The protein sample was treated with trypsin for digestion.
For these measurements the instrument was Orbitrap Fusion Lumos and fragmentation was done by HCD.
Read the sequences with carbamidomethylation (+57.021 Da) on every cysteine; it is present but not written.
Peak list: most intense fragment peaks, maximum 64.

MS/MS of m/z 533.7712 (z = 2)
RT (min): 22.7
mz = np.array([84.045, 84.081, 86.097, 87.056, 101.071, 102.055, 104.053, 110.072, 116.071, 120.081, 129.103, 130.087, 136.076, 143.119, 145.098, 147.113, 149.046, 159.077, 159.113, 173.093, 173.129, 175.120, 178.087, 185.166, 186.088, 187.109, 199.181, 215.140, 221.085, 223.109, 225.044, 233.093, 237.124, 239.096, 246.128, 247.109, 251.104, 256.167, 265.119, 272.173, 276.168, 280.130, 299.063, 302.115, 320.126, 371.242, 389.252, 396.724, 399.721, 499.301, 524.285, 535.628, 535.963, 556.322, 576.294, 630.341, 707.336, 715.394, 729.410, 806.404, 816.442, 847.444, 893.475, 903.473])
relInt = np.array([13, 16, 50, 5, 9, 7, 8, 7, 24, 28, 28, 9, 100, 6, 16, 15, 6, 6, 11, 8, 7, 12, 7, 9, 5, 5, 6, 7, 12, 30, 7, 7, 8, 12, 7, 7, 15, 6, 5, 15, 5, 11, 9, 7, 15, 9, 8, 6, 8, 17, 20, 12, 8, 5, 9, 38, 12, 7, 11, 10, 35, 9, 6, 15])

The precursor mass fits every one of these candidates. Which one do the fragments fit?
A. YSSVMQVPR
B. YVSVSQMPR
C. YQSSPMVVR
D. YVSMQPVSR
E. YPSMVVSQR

Result: A, YSSVMQVPR. Counting the matched b and y ions gives 9 for A, 3 for B, 2 for C, 2 for D and 3 for E.

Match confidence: confident, 99%
Peaks accounted for: 84.045 = Q-NH3 immonium, 101.071 = Q immonium, 104.053 = M immonium, 136.076 = Y immonium, 175.120 = y1, 223.109 = a2, 233.093 = b2-H2O, 251.104 = b2, 272.173 = y2, 320.126 = b3-H2O, 371.242 = y3, 399.721 = y7-H2O²⁺, 499.301 = y4, 630.341 = y5, 729.410 = y6, 816.442 = y7, 903.473 = y8